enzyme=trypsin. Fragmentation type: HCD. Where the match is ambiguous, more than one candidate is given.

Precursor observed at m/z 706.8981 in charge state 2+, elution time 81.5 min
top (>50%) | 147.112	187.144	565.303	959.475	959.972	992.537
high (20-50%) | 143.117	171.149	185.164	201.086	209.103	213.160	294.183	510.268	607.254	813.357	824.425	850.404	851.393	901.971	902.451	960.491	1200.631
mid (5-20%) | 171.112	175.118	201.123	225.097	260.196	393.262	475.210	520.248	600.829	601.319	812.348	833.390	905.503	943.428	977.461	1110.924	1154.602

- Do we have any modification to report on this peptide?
  No modifications to list.

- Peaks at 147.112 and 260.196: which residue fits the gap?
  The gap amounts to 113.084; the matching residue is leucine or isoleucine (L/I) at residue mass 113.084.

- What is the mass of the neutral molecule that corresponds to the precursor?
  By the relation M = (m/z − 1.00728) × 2, M is 1411.782 Da.

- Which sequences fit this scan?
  {"VLAHSELFQQLK": "99%"}

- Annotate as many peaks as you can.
  y(1): 147.112
y(2): 260.196
y(7): 905.503
y(8): 992.537
y(9)(2+): 565.303
y(10): 1200.631
b(2): 213.160
a(2): 185.164

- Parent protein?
  ADP-heptose--LPS heptosyltransferase II (B9G79_11320, A0A1Z3N9H3, Bdellovibrio bacteriovorus), residues 178 to 189.

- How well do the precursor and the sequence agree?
  theoretical_mz=706.8985; error=-0.5 ppm.